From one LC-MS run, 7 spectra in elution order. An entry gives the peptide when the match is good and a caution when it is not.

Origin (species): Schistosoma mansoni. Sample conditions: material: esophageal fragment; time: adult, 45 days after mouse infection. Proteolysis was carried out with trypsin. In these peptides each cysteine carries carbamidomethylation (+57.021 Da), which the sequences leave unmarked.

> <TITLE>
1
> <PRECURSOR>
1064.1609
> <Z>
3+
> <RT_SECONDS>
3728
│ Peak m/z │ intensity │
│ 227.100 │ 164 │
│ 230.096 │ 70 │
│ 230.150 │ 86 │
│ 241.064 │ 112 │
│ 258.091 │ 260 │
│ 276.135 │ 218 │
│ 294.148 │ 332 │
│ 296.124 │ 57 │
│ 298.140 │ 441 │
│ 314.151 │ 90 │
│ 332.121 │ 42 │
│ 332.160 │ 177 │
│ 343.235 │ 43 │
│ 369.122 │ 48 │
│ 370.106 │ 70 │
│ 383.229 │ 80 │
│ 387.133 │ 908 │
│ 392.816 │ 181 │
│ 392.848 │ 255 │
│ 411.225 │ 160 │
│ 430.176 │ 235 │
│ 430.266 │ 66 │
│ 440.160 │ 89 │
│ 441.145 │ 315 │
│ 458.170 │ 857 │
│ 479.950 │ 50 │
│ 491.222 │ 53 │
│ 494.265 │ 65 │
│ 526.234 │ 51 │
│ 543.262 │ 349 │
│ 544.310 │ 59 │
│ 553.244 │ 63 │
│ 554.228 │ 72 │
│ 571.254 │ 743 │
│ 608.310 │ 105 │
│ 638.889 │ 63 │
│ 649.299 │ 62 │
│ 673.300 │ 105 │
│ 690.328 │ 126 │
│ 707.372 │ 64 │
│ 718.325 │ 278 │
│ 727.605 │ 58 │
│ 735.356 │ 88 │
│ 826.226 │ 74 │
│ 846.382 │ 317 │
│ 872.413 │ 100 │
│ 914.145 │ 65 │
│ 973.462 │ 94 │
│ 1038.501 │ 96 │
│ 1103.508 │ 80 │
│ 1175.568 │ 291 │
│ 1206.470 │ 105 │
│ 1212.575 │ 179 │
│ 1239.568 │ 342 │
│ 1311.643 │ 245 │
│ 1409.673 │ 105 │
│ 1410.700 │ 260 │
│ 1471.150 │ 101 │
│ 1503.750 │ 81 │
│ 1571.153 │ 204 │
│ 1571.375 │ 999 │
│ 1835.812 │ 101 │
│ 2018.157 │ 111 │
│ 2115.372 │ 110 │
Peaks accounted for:
a2	230.096
y2-64	230.150
b2	258.091
y2-18	276.135
y2	294.148
internal PEA	298.140
internal PSF-18	314.151
internal PSF	332.160
y3-64	343.235
b3-18	369.122
b3	387.133
internal PEAL	411.225
a4	430.176
y4-64	430.266
b4-18	440.160
b4	458.170
y4	494.265
a5	543.262
y5-64	544.310
b5-18	553.244
b5	571.254
y5	608.310
internal PSFLGM[+15.9949]	649.299
a6	690.328
y6-64	707.372
b6	718.325
b7	846.382
y7	872.413
y8	973.462
y10-64	1175.568
y10	1239.568
y12	1409.673
y14-64	1503.750
Suggested sequence: CPEALFQPSFLGM[+15.9949]EASGIHETTYNSIM[+15.9949]K
ID confidence: 0.90
PTMs: oxidation on M13 and oxidation on M27
Intensity explained: 62%
Bond coverage: 13 of 27
Order not fixed by the main ion series: C1-P2, P8-S16, G17-I18, H19-E20, T22-Y23, S25-I26, M27-K28

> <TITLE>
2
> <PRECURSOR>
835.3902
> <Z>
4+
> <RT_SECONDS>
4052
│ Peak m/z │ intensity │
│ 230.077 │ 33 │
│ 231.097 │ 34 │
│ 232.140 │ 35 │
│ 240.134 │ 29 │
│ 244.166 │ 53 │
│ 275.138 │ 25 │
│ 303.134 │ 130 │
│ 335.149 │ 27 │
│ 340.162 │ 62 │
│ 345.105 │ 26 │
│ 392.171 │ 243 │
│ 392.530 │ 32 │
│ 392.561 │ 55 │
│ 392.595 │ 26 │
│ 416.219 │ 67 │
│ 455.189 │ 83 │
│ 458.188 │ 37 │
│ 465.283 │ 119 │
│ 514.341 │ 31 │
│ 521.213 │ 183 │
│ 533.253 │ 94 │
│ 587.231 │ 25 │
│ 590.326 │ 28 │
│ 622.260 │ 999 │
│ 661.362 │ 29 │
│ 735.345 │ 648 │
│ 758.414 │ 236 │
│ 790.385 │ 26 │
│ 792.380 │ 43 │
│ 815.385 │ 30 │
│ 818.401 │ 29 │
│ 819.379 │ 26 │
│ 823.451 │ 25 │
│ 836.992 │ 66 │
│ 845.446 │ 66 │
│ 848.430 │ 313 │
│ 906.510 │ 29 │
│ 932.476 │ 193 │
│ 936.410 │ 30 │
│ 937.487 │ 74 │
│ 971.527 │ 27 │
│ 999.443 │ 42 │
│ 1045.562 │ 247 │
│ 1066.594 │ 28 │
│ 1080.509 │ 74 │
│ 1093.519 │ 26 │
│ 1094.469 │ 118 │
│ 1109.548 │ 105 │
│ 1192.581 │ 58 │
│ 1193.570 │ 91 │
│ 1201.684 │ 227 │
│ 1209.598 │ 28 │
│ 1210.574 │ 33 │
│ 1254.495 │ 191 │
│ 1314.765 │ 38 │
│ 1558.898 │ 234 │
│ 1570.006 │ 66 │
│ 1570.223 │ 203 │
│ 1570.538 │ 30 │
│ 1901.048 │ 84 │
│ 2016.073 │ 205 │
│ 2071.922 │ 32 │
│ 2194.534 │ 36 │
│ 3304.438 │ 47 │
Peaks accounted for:
y2	335.149
internal PNQ	340.162
y3	392.171
internal PNQD	455.189
y4	521.213
y5	622.260
y6	735.345
y7	848.430
Suggested sequence: AGLPNQDMEFVQFHPTGIYGAGCLITEGCR
ID confidence: 0.60

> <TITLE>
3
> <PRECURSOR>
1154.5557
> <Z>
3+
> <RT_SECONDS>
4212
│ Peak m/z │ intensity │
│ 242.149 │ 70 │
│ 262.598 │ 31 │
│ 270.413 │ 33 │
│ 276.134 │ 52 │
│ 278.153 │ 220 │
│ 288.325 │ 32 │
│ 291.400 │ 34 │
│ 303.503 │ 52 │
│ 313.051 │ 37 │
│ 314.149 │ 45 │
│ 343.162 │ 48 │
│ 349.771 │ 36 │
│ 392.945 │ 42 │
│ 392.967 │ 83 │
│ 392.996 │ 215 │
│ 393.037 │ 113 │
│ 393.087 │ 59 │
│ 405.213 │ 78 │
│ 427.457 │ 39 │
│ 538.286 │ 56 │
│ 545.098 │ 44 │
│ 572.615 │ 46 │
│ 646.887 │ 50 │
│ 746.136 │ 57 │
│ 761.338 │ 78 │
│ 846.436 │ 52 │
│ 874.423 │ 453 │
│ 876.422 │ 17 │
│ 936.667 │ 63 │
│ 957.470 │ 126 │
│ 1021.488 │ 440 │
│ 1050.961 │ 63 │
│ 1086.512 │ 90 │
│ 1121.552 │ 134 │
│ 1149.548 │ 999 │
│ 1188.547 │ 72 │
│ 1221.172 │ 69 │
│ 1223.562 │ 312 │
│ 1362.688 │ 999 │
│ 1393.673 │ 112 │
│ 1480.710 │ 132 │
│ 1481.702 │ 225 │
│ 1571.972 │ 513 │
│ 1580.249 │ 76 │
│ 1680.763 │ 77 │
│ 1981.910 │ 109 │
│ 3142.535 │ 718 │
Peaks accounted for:
internal FQ	276.134
y2	278.153
internal SFLG	405.213
b6	761.338
b7	874.423
y8	957.470
b8	1021.488
y9	1086.512
a9	1121.552
b9	1149.548
b21^2+	1188.547
y10	1223.562
y12	1393.673
b12	1480.710
b12 13C	1481.702
y15	1680.763
b17	1981.910
Suggested sequence: FRCPEALFQPSFLGMEASGIHETTYNSIMK
ID confidence: 0.90
PTMs: only the fixed ones
Intensity explained: 49%
Bond coverage: 12 of 29
Order not fixed by the main ion series: F1-A6, P10-F12, L13-M15, E16-A17, G19-I20, T23-I28, M29-K30

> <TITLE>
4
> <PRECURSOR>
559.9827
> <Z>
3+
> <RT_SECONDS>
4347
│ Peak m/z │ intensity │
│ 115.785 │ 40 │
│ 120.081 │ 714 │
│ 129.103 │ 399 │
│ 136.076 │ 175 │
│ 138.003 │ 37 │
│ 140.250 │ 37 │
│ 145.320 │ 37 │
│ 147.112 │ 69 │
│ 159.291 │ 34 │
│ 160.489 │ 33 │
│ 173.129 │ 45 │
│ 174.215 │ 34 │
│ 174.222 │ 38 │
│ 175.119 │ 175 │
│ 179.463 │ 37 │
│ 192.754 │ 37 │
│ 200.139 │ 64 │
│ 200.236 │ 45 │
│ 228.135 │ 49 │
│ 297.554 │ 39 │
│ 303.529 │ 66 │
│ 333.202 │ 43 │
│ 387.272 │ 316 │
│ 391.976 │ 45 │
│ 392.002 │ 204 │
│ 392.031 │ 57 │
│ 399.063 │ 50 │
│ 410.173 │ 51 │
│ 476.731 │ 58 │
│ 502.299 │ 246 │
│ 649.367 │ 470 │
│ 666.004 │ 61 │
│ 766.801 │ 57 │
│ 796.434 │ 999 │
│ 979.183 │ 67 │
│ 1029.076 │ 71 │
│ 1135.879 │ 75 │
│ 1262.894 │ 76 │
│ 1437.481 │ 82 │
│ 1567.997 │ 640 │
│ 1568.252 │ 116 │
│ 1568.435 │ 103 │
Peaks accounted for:
imm. F	120.081
y1	175.119
b2	200.139
internal IN	228.135
y3	387.272
internal FFD	410.173
y4	502.299
y5	649.367
y6	796.434
Suggested sequence: AKINVNEIFFDLVR
ID confidence: 0.90
PTMs: none
Intensity explained: 51%
Bond coverage: 6 of 13
Order not fixed by the main ion series: A1-K2, I3-I8, L12-V13

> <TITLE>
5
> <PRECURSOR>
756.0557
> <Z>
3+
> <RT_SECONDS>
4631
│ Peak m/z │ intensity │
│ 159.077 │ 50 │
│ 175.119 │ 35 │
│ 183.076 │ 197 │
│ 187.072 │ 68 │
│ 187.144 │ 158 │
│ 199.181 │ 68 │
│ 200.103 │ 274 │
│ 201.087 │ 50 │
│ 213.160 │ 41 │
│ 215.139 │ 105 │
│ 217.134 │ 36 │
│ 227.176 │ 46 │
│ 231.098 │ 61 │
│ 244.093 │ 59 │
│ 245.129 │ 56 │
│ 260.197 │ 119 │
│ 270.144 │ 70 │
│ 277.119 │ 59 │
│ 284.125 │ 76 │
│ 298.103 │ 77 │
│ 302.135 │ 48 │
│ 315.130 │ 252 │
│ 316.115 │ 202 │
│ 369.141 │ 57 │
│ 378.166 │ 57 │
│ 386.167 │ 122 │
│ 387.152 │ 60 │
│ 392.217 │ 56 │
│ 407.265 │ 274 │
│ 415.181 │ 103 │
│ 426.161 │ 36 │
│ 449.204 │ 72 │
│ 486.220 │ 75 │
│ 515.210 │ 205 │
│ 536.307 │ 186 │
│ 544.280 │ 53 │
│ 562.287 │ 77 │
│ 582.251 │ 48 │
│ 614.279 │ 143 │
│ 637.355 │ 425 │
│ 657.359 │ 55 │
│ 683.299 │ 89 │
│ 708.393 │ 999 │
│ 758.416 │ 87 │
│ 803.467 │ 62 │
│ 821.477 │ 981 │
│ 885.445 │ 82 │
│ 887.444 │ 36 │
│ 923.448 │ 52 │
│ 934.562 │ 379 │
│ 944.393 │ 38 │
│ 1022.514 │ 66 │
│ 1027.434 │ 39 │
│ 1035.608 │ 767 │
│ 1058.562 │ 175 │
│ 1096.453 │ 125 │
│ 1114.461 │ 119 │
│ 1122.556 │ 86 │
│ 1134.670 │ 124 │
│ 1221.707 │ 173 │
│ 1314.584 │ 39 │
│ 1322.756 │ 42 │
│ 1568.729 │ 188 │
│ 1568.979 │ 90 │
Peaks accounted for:
internal GT	159.077
b2-17	183.076
internal DA	187.072
internal TL-28	187.144
internal LL-28	199.181
b2	200.103
internal AE	201.087
internal TL	215.139
internal LL	227.176
internal TE	231.098
internal QD	244.093
y2	260.197
internal EF	277.119
internal ATE-18	284.125
b3-17	298.103
internal ATE	302.135
b3	315.130
internal DAE	316.115
b4-17	369.141
internal TEF	378.166
b4	386.167
y3	407.265
internal DAEV	415.181
internal ATEF	449.204
b5	515.210
y4	536.307
b6	614.279
y5	637.355
y6	708.393
y7-18	803.467
y7	821.477
y8	934.562
b10	944.393
b11-18	1027.434
y9	1035.608
b12-18	1114.461
y10	1134.670
y11	1221.707
b14-18	1314.584
y12	1322.756
Suggested sequence: AQDAEVGDGTTSVTLLATEFLK
ID confidence: 0.99
PTMs: none
Intensity explained: 81%
Bond coverage: 16 of 21
Order not fixed by the main ion series: A1-Q2, G7-T10, L21-K22

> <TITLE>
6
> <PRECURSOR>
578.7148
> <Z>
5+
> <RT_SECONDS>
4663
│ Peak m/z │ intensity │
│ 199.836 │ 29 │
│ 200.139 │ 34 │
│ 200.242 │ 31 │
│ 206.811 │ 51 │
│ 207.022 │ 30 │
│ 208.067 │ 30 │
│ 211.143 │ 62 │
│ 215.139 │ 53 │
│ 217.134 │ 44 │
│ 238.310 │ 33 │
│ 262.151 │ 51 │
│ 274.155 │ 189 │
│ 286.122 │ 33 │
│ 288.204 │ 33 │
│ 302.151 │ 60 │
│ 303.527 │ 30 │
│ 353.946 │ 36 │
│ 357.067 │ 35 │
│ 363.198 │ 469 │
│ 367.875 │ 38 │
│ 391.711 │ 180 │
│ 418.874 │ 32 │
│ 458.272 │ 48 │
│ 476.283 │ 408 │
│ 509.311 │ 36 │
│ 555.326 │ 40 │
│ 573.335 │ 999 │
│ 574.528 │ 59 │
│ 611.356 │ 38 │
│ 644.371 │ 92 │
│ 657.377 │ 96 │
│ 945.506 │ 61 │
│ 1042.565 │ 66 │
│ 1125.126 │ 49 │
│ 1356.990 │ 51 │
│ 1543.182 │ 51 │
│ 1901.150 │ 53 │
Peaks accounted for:
internal PL	211.143
internal LT	215.139
y2	262.151
internal PGF	302.151
y3	363.198
y4-18	458.272
y4	476.283
b5-17	509.311
y5-18	555.326
y5	573.335
y6	644.371
b6	657.377
y9	945.506
Suggested sequence: KLAVNMVPFPRLHFFM[+15.9949]PGFAPLTSR
ID confidence: 0.90
PTMs: oxidation on M16
Intensity explained: 66%
Bond coverage: 7 of 24
Order not fixed by the main ion series: K1-M6, V7-M16, P17-F19, S24-R25

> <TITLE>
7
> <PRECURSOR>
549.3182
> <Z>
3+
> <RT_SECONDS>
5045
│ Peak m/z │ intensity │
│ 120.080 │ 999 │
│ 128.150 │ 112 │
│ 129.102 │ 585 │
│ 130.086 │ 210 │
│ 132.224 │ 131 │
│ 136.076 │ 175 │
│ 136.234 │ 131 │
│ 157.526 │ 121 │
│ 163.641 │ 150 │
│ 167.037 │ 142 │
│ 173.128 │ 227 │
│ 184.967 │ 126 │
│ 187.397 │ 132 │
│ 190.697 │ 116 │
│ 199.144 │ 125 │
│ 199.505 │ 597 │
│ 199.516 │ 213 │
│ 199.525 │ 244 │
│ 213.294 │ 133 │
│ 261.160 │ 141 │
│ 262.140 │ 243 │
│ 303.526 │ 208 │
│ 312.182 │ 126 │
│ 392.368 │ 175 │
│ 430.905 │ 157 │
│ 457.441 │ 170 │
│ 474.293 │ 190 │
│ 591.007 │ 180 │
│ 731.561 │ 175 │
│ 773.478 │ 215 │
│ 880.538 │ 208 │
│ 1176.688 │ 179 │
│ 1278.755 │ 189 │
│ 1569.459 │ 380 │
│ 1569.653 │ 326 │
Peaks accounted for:
imm. F	120.080
y1-18	129.102
y1-17	130.086
b2	261.160
y2	262.140
y4	474.293
y7	773.478
Suggested sequence: IFVDDGLLSLVVLDK
ID confidence: 0.90
PTMs: none
Intensity explained: 33%
Bond coverage: 4 of 14
Order not fixed by the main ion series: I1-F2, V3-L8, S9-V11, V12-L13, D14-K15